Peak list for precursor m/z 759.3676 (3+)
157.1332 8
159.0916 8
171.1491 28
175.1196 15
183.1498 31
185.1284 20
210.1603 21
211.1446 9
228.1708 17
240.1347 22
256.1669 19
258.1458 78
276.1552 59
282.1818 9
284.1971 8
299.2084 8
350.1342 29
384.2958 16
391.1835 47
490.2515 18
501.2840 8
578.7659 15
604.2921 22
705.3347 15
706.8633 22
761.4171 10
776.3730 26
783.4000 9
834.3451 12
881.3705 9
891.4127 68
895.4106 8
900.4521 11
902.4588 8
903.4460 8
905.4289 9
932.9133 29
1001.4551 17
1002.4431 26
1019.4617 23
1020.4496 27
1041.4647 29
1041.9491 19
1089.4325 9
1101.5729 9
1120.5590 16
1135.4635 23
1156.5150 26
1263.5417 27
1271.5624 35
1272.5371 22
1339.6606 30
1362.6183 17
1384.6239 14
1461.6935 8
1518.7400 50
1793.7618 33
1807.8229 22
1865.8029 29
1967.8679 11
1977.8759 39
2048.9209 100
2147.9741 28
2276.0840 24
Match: KVALAYDMIDHQDATNVDEK (very high)
Modifications: none | Calculated monoisotopic mass: 2275.0791 Da | Bond coverage: 17 of 19 | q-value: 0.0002 | From protein: Thioredoxin domain-containing protein (BJF96_g930, A0A2J8EDF3) | Taxon: Verticillium dahliae
Marked peaks: 157.1332 = internal AL-CO, 185.1284 = internal AL, 210.1603 = b2-H2O, 211.1446 = b2-NH3, 228.1708 = b2, 256.1669 = internal ALA, 258.1458 = y2-H2O, 276.1552 = y2, 282.1818 = b3-NH3, 284.1971 = internal VAL, 299.2084 = b3, 350.1342 = internal AYD, 391.1835 = y3, 490.2515 = y4, 578.7659 = y10^2+, 604.2921 = y5, 705.3347 = y6, 761.4171 = b7, 776.3730 = y7, 891.4127 = y8, 932.9133 = y16^2+, 1001.4551 = y9-H2O, 1002.4431 = y9-NH3, 1019.4617 = y9, 1120.5590 = b10, 1156.5150 = y10, 1271.5624 = y11, 1384.6239 = y12, 1793.7618 = y15, 1977.8759 = y17, 2048.9209 = y18, 2147.9741 = y19, 2276.0840 = parent

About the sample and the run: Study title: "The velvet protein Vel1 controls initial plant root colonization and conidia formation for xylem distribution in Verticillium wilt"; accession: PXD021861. The origin of the sample is Verticillium dahliae JR2. Conditions of this sample: strain: JR2; material: mycelium; medium: potato dextrose medium; time: 72 h growth; extract: GFP-Trap affinity pull-down. Digestion of the proteins employed trypsin. The instrument was Q Exactive HF. Multiply charged fragments may be listed at their singly charged m/z, since the data were charge-deconvoluted.